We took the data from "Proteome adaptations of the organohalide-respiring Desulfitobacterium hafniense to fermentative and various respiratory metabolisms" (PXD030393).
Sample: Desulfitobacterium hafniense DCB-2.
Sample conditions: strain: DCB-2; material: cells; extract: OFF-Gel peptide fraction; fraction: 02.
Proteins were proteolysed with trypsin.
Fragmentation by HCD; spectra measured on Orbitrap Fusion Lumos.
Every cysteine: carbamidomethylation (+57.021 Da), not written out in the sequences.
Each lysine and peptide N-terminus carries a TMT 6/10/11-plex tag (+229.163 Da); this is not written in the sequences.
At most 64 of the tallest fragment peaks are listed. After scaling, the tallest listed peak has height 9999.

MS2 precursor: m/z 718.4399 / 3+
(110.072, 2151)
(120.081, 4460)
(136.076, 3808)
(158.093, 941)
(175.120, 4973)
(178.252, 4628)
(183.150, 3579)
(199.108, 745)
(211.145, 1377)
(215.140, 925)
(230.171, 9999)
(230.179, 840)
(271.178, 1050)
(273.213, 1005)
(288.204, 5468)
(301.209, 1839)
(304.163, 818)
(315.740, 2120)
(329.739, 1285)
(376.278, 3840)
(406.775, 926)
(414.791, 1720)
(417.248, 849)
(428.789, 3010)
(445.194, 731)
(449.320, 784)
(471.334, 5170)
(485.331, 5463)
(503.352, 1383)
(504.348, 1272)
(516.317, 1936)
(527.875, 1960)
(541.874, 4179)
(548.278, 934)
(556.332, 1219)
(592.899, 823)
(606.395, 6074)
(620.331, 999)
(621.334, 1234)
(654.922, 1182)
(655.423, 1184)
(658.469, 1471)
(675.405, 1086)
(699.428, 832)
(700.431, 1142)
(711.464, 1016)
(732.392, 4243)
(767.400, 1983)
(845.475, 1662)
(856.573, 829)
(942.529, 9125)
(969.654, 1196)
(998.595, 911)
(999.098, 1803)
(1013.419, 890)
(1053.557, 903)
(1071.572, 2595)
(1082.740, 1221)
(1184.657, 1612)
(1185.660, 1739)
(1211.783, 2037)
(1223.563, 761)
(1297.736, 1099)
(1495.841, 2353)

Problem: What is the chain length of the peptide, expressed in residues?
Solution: 15 residues.

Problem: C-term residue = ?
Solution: Arginine (R).

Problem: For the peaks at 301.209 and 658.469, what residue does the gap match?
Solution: The interval measures 357.260 and matches lysine (K) with a TMT 6/10/11-plex tag, residue mass 357.258.

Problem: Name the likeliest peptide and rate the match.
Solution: AKPTLLEPISEVEIR, firm

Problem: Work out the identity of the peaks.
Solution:
ion	m/z
y1	175.120
y2	288.204
y3	417.248
y4	516.317
y6	732.392
y7	845.475
y8	942.529
y9	1071.572
y10	1184.657
y11	1297.736
y13	1495.841
b1	301.209
b2	658.469
b2++	329.739
b4	856.573
b4++	428.789
b5	969.654
b5++	485.331
b6	1082.740
b6++	541.874
b7	1211.783
b7++	606.395
b8++	654.922
b9++	711.464
y1-NH3	158.093
y2-NH3	271.178
y9-H2O	1053.557
a1	273.213
int(PI-CO)	183.150
int(PT)	199.108
int(PI)	211.145
int(TL)	215.140
int(SEVE)	445.194
intact tag	230.171
b8++ isotope	655.423
y10 isotope	1185.660

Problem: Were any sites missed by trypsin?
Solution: No site was missed.

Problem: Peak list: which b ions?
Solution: b1, b2, b4, b5, b6, b7, b8 and b9.

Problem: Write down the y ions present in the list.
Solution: y1, y2, y3, y4, y6, y7, y8, y9, y10, y11 and y13.